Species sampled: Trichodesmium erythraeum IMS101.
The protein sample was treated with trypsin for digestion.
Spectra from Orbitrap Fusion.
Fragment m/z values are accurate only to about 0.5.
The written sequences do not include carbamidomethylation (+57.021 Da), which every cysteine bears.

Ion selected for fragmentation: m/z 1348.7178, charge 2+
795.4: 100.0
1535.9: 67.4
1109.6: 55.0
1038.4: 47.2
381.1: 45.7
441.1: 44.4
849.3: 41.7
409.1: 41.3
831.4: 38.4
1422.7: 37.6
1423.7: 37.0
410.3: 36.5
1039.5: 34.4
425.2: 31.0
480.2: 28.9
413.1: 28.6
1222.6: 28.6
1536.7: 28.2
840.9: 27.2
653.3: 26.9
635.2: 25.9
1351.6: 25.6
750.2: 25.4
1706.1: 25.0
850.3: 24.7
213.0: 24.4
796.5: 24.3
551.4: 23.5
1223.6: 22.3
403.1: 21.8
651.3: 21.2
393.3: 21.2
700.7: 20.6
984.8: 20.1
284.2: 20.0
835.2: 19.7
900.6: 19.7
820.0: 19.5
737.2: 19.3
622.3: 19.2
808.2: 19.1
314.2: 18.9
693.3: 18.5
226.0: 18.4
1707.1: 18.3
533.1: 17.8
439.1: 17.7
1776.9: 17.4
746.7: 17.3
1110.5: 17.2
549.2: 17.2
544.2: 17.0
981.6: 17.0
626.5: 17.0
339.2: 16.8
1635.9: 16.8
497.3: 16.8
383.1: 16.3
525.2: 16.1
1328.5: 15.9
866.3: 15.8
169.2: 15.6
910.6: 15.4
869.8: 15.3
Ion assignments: 425.2 is y3 | 795.4 is y7 | 910.6 is y8 | 981.6 is y9 | 1038.4 is y10 | 1109.6 is y11 | 1222.6 is y12 | 1351.6 is y13 | 1422.7 is y14 | 1535.9 is y15 | 1776.9 is y18 | 213.0 is b2 | 441.1 is b4 | 653.3 is b6 | 750.2 is b7 | 849.3 is b8 | 635.2 is b6-H2O | 831.4 is b8-H2O | 284.2 is a3 | 413.1 is a4 | 796.5 is y7+i | 850.3 is b8+i | 1039.5 is y10+i | 1110.5 is y11+i | 1223.6 is y12+i | 1423.7 is y14+i | 1536.7 is y15+i
Candidate sequences:
1. (-17.03)-QTVEPDPVAAAVLAELAGADGITVHLR (0.99)
Modifications: cyclisation to pyroglutamate on the N-terminus
Monoisotopic mass: 2695.4181 Da
Intensity explained: 54%
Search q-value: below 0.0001
Species: Trichodesmium erythraeum